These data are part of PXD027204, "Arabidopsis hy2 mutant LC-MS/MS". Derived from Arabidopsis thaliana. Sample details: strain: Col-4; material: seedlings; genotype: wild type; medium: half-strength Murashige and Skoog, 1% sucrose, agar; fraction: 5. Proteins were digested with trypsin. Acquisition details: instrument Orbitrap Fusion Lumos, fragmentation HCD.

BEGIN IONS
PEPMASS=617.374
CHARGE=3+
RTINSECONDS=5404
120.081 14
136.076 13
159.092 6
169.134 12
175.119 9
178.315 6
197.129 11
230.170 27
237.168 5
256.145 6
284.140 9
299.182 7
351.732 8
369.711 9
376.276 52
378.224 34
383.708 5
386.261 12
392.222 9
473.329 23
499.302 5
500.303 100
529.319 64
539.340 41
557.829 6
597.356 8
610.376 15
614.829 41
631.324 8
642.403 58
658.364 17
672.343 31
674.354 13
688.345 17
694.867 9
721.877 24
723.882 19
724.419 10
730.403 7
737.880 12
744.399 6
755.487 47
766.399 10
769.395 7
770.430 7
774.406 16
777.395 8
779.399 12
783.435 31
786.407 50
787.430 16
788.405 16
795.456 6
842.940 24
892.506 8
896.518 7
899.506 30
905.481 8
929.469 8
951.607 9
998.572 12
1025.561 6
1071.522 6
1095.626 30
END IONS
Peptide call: (tmt)-AIDILPVIQQQQVR (firm, 99%)
PTMs: a TMT 6/10/11-plex tag on the N-terminus; Intensity explained: 27%; Backbone bonds with an ion: 7 of 13; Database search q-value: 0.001
Explained peaks: 529.319: b3; 642.403: b4; 755.487: b5; 899.506: y7; 1095.626: y9; 230.170: tag ion; 658.364: y5; 998.572: y8; 951.607: b7; 175.119: y1; 769.395: y6-NH3